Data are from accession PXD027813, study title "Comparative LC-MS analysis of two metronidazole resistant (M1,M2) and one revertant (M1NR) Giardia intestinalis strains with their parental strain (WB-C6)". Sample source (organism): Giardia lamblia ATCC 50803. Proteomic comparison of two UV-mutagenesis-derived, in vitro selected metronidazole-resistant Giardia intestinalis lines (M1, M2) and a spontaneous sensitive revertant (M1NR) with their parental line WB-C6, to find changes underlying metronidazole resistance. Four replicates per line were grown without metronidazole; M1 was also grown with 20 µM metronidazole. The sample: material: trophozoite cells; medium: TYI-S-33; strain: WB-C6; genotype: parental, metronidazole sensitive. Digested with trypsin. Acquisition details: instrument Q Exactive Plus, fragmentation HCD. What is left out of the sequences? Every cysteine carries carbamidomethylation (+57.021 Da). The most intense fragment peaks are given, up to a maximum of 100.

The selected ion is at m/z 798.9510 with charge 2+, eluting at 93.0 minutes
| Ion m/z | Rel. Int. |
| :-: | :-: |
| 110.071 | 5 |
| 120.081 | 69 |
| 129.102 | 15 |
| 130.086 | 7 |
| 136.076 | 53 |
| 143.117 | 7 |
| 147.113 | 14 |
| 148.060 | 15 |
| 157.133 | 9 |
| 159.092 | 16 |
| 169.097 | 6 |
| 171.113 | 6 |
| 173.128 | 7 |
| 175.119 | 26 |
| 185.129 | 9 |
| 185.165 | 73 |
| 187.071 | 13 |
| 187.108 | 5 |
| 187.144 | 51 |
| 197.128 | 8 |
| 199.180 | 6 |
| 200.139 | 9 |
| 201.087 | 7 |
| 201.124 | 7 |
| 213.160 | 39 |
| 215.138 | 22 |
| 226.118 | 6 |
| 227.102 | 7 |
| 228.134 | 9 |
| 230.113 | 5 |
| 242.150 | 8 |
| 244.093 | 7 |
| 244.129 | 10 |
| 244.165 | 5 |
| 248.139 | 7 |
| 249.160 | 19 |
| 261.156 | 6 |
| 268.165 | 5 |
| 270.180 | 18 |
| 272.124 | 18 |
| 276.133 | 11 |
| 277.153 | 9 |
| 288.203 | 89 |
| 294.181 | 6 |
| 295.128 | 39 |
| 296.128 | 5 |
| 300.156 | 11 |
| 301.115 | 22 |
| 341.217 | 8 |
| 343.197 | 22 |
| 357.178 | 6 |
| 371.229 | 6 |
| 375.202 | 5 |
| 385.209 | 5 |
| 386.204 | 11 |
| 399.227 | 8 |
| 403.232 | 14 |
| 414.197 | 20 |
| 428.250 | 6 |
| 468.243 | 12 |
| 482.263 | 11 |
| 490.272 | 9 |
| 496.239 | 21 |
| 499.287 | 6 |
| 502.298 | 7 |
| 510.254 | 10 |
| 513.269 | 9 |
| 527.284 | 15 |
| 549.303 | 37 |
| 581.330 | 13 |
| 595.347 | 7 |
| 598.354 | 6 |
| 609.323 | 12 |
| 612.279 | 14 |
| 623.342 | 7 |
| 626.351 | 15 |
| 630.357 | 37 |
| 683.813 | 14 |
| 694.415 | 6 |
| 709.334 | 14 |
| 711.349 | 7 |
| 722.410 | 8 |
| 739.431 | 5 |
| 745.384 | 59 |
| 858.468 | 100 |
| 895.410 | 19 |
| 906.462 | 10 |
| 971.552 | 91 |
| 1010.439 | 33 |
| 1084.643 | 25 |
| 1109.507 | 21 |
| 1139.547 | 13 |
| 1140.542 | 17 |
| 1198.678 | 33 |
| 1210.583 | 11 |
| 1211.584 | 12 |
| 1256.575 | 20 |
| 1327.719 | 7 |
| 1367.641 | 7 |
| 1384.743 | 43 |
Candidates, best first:
#1 VLGENLLLDQVDIR [0.99]
Mods: none; Mass error: -0.5 ppm; Intensity explained: 50%; Protein match: Serine/threonine-protein phosphatase 2A 55 kDa regulatory subunit B (GL50803_004079, A8BD05); Protein's organism: Giardia intestinalis; Neutral mass: 1595.887 Da; Residues the ladder does not order: V1-L2
Explained peaks:
ion	m/z
internal LG-CO	143.117
internal LG	171.113
y1	175.119
a2	185.165
internal GE	187.071
internal NL-CO	200.139
b2	213.160
internal NL	228.134
internal EN	244.093
b3	270.180
y2	288.203
internal LGE	300.156
internal GEN	301.115
internal NLL	341.217
internal ENL	357.178
a4	371.229
y3-NH3	386.204
b4	399.227
y3	403.232
internal LGEN	414.197
b5-NH3	496.239
y4	502.298
b5	513.269
a6	598.354
b6-NH3	609.323
b6	626.351
y5	630.357
b7-NH3	722.410
b7	739.431
y6	745.384
y7	858.468
y8	971.552
y9	1084.643
y10	1198.678
y11	1327.719
y12	1384.743
Likely co-fragmented peptide: TIQFVDWCPTGFK, 2+, precursor 799.89. Ions: y1 147.113, b2 215.138, y2 294.181, b3 343.197, y5 549.303, y6 709.334, y7 895.410, y8 1010.439, y9 1109.507, y10 1256.575